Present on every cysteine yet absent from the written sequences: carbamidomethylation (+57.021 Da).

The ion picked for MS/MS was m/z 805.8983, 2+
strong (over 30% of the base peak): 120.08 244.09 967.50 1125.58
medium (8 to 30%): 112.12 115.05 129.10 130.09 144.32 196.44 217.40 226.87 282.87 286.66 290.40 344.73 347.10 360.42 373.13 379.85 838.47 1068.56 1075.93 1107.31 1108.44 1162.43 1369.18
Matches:
- GGEELGTELSNTLYK: almost certain, 99%
Elemental formula: C69H111N17O27 | Calculated mass: 1609.7835 Da | Protein: Exosome component 7 (EXOSC7, A0A671XDA2) | Protein positions: 97-111 | Organism: Sparus aurata
Annotated peaks: b2 at 115.05 | y1-H2O at 129.10 | y1-NH3 at 130.09 | b3 at 244.09 | b4 at 373.13 | y7 at 838.47 | y8 at 967.50 | y9 at 1068.56 | y10 at 1125.58

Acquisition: Sample origin: Sparus aurata. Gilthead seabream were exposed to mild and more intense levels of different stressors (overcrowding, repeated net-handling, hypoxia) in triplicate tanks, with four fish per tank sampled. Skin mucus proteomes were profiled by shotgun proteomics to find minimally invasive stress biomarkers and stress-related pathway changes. Experimental condition: material: skin mucus; treatment: hypoxia. The peptides result from digestion with trypsin. These spectra were measured on Q Exactive.